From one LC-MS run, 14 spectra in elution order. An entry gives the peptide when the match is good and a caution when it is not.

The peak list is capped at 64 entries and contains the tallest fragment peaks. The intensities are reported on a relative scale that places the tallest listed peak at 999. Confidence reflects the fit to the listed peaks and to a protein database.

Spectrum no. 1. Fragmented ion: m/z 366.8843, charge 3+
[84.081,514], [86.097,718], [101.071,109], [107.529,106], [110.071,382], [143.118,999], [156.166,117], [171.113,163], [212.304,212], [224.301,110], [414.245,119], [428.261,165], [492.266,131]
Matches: {"GITPLRGTQR": "low, 60%", "something else": "low, 40%"}
Fragment ions: 86.097 (Imm-L/I), 101.071 (Imm-Q), 143.118 (a2), 171.113 (b2), 414.245 (y7 2+), 428.261 (LRGT internal)

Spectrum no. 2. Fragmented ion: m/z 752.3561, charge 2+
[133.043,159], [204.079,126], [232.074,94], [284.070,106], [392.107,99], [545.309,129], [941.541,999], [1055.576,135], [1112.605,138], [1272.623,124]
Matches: {"C[+57.0215]AC[+57.0215]GNPTVVATTPR": "fairly high, 90%"}
Modified residues: carbamidomethylation on C1 and carbamidomethylation on C3
Calculated mass: 1502.6970 Da
Stretches of unproven order: C1-A2, P6-V9, A10-R14
Fragment ions: 133.043 (a1), 204.079 (a2), 232.074 (b2), 392.107 (b3), 545.309 (y5), 941.541 (y9), 1055.576 (y10), 1112.605 (y11), 1272.623 (y12)

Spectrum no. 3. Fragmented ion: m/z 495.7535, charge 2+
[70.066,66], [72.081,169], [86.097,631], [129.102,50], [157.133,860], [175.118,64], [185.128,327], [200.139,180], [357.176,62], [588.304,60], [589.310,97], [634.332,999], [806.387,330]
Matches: {"ALGDPAQYR": "fairly high, 90%"}
Modified residues: none
Calculated mass: 989.4930 Da
Stretches of unproven order: A1-L2, G3-D4, P5-Y8
Fragment ions: 70.066 (Imm-P), 86.097 (Imm-L/I), 157.133 (a2), 175.118 (y1), 185.128 (b2), 357.176 (b4), 634.332 (y5)

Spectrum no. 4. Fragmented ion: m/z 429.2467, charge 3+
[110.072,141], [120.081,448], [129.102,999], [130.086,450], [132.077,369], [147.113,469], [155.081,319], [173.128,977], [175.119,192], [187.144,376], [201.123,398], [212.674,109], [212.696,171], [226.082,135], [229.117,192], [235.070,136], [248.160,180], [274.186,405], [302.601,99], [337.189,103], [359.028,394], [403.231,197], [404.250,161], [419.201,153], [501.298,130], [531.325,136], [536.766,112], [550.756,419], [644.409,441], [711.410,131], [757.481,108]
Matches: {"NQANTILKEVR": "high, 99%"}
Modified residues: none
Calculated mass: 1284.7150 Da
Stretches of unproven order: N1-I6
Fragment ions: 175.119 (y1), 226.082 (b2-NH3), 274.186 (y2), 403.231 (y3), 531.325 (y4), 644.409 (y5)

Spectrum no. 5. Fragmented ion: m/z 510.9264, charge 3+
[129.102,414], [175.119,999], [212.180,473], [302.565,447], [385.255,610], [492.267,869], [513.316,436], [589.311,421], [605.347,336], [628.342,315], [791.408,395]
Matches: {"ERGFVAQDDGAPLR": "fairly high, 90%"}
Modified residues: none
Calculated mass: 1529.7587 Da
Stretches of unproven order: E1-V5, A6-D8, G10-A11, P12-L13
Fragment ions: 175.119 (y1), 385.255 (y3), 513.316 (y5), 589.311 (b5), 628.342 (y6)

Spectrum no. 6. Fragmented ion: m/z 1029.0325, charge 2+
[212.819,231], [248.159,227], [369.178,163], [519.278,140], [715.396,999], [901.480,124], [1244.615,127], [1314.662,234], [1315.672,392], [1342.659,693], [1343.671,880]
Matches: {"GQEVRDTGEAISVPVGDVTK": "low, 60%", "something else": "low, 40%"}
Fragment ions: 248.159 (y2), 369.178 (PVGD internal), 519.278 (y5), 715.396 (y7), 1314.662 (a13), 1342.659 (b13), 1343.671 (b13 iso1)

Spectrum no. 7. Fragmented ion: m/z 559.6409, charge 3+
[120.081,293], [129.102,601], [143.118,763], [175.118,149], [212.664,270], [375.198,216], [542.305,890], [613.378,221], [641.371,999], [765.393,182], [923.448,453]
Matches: {"RATAAAVLSANYIAER": "fairly high, 90%"}
Modified residues: none
Calculated mass: 1675.9006 Da
Stretches of unproven order: R1-A6, S9-A10, N11-I13, A14-E15
Fragment ions: 175.118 (y1), 375.198 (y3), 542.305 (b6), 613.378 (a7), 641.371 (b7), 765.393 (y6), 923.448 (y8)

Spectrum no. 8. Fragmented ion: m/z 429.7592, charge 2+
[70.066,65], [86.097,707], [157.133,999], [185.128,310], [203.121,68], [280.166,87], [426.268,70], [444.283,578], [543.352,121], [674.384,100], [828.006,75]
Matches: {"ALMVPSIK": "fairly high, 90%"}
Modified residues: none
Calculated mass: 857.5045 Da
Stretches of unproven order: A1-L2, P5-K8
Fragment ions: 70.066 (Imm-P), 86.097 (Imm-L/I), 157.133 (a2), 185.128 (b2), 426.268 (y4-H2O), 444.283 (y4), 543.352 (y5), 674.384 (y6)

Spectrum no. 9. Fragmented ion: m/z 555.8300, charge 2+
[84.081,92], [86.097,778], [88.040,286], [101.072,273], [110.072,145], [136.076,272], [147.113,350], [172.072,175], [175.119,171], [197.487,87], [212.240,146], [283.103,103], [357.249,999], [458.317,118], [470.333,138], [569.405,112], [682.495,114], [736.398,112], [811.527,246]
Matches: {"NGQEIVIPLK": "high, 99%"}
Modified residues: none
Calculated mass: 1109.6445 Da
Stretches of unproven order: N1-G2, P8-L9
Fragment ions: 84.081 (Imm-K-NH3), 86.097 (Imm-L/I), 101.072 (Imm-Q), 147.113 (y1), 172.072 (b2), 283.103 (b3-NH3), 357.249 (y3), 470.333 (y4), 569.405 (y5), 682.495 (y6), 736.398 (b7-H2O), 811.527 (y7)

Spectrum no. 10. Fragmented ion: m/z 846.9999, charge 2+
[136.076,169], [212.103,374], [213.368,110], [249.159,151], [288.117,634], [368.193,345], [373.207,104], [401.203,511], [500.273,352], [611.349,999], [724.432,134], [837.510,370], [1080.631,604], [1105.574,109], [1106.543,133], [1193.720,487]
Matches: {"TADLVIGSVLIPGAAAPK": "fairly high, 90%"}
Modified residues: none
Calculated mass: 1691.9822 Da
Stretches of unproven order: T1-D3, G7-V9, P12-K18
Fragment ions: 288.117 (b3), 368.193 (PGAAA internal), 373.207 (a4), 401.203 (b4), 500.273 (b5), 611.349 (y7), 724.432 (y8), 837.510 (y9), 1080.631 (y12), 1193.720 (y13)

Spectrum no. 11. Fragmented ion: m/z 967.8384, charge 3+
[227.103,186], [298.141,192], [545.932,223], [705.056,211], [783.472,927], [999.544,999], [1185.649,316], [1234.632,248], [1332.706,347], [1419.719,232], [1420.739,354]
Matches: {"IAFFPDRAESVVSPEASVTDPIVAVER": "low, 60%", "something else": "low, 40%"}
Fragment ions: 227.103 (PE internal), 298.141 (PEA internal), 783.472 (y7), 999.544 (y9), 1185.649 (y11), 1332.706 (b12), 1419.719 (b13)

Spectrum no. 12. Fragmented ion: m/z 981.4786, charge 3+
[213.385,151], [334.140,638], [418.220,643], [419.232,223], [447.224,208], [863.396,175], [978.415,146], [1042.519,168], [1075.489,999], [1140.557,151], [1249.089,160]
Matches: {"ADFILANDPDADRLAVAVPDASTADGWR": "low, 60%", "something else": "low, 40%"}
Fragment ions: 334.140 (b3), 418.220 (y3), 419.232 (a4), 447.224 (b4), 863.396 (y8), 978.415 (y9), 1075.489 (y10)

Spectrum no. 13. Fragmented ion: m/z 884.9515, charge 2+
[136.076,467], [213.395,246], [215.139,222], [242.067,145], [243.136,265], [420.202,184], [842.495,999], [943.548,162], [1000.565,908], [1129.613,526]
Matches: {"ELYSFEGTPIVINMR": "fairly high, 90%"}
Modified residues: none
Calculated mass: 1767.8866 Da
Stretches of unproven order: E1-L2, Y3-F5, P9-I12, N13-R15
Fragment ions: 136.076 (Imm-Y), 215.139 (a2), 243.136 (b2), 420.202 (y3), 842.495 (y7), 943.548 (y8), 1000.565 (y9), 1129.613 (y10)

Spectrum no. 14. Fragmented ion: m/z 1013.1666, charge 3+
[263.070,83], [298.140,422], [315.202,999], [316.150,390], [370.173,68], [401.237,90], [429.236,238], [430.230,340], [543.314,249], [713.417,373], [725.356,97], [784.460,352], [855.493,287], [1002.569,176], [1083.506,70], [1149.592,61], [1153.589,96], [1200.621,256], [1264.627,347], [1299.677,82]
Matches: {"VSELPSGQGLNAATGEYVDM[+15.9949]FAAGIIDPAK": "fairly high, 90%"}
Modified residues: oxidation on M20
Calculated mass: 3036.4750 Da
Stretches of unproven order: V1-E3, P5-A12, A13-V18, G24-I25, P28-K30
Fragment ions: 263.070 (DM[+15.9949] internal), 298.140 (b3-H2O), 315.202 (y3), 316.150 (b3), 370.173 (PSGQ internal), 401.237 (a4), 429.236 (b4), 430.230 (y4), 543.314 (y5), 713.417 (y7), 784.460 (y8), 855.493 (y9), 1002.569 (y10), 1149.592 (y11), 1153.589 (b12), 1200.621 (y12-CH4SO), 1264.627 (y12)

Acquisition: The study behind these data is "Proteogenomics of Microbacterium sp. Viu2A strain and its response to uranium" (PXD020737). Species: Microbacterium sp. Shotgun proteomics of the bacterium Microbacterium sp. Viu2A exposed to 10 µM uranyl nitrate versus an unexposed control. Cells were sampled 30 min, 4 h and 24 h after exposure, and proteins were identified against a database derived from the strain's complete genome. Proteins separated briefly by SDS-PAGE, excised as polyacrylamide bands, trypsin-digested; peptides analysed by nanoLC-MS/MS on a Q Exactive HF with a 180-min gradient. Sample details: strain: Viu2A. The digest was prepared with trypsin. Measurements were performed with Q Exactive HF as the instrument.